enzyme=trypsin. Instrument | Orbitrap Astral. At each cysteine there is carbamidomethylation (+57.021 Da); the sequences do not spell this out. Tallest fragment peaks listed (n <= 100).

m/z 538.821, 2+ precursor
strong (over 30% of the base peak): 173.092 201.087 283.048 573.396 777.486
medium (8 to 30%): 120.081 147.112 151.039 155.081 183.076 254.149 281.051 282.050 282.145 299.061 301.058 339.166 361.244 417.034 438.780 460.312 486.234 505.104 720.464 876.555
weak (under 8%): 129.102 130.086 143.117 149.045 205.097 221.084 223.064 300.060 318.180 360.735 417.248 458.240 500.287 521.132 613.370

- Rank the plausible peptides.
  EAVGFLVTIK (confidence 0.99)

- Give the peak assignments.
  777.486 -> y7 | 201.087 -> b2 | 573.396 -> y5 | 173.092 -> a2 | 460.312 -> y4 | 361.244 -> y3 | 282.145 -> b3-H2O | 339.166 -> b4-H2O | 720.464 -> y6 | 876.555 -> y8 | 147.112 -> y1 | 183.076 -> b2-H2O | 120.081 -> immonium F | 438.780 -> y8^2 | 486.234 -> b5-H2O | 360.735 -> y6^2 | 129.102 -> y1-H2O | 318.180 -> internal GFL | 130.086 -> y1-NH3 | 417.248 -> internal VGFL | 205.097 -> internal GF

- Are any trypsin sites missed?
  The peptide contains none.

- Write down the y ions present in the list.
  y1, y3, y4, y5, y6, y7 and y8.